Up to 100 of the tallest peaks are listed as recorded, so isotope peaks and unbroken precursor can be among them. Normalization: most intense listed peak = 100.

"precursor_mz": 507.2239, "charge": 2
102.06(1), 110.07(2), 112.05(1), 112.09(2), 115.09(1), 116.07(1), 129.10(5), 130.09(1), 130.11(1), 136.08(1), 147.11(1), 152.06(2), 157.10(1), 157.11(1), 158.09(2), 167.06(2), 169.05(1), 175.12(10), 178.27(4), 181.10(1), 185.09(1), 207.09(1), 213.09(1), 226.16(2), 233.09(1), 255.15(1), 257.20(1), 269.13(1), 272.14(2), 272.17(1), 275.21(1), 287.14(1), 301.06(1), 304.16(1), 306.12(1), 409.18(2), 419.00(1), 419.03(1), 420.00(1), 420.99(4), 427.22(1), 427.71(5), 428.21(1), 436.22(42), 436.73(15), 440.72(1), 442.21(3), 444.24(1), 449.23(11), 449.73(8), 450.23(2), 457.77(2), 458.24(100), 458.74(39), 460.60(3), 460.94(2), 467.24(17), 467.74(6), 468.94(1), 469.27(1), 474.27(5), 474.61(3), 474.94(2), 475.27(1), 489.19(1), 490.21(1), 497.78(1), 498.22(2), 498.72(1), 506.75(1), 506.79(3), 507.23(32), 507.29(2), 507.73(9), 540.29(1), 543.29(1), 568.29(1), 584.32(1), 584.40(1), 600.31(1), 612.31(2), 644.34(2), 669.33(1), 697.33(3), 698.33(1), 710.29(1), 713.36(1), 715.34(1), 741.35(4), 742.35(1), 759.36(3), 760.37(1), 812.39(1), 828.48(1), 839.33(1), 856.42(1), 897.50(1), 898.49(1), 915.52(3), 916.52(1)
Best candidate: RDTS[Phospho]GLER
Estimated probability: 0.90
Could also be: RDT[Phospho]SGLER 0.10
Precursor mass error: -0.6 ppm
Explained intensity: 54%
Ion assignments for the leading candidate:
m/z 458.24: parent-H3PO4^2
m/z 458.74: parent-H3PO4^2 M+1
m/z 507.23: parent^2
m/z 175.12: y1
m/z 507.73: parent^2 M+1
m/z 474.27: y4
m/z 741.35: b7-H3PO4
m/z 442.21: b4-H3PO4
m/z 759.36: y7-H3PO4
m/z 644.34: y6-H3PO4
m/z 112.09: immonium R-NH3
m/z 272.14: b2
m/z 612.31: b6-H3PO4
m/z 498.22: parent-H2O^2
m/z 158.09: y1-NH3
m/z 742.35: b7-H3PO4 M+1
m/z 475.27: y4 M+1
m/z 543.29: y5-H3PO4
m/z 498.72: parent-H2O^2 M+1
m/z 157.11: y1-H2O
m/z 839.33: b7
m/z 304.16: y2
m/z 760.37: y7-H3PO4 M+1
m/z 287.14: y2-NH3
m/z 102.06: immonium E
m/z 710.29: b6

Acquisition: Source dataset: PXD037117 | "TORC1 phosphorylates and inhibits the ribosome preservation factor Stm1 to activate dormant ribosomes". The study covers Saccharomyces cerevisiae and Homo sapiens. Experimental condition: extract: phosphopeptides (Fe(III)-IMAC enrichment). MS used: Orbitrap Fusion Lumos.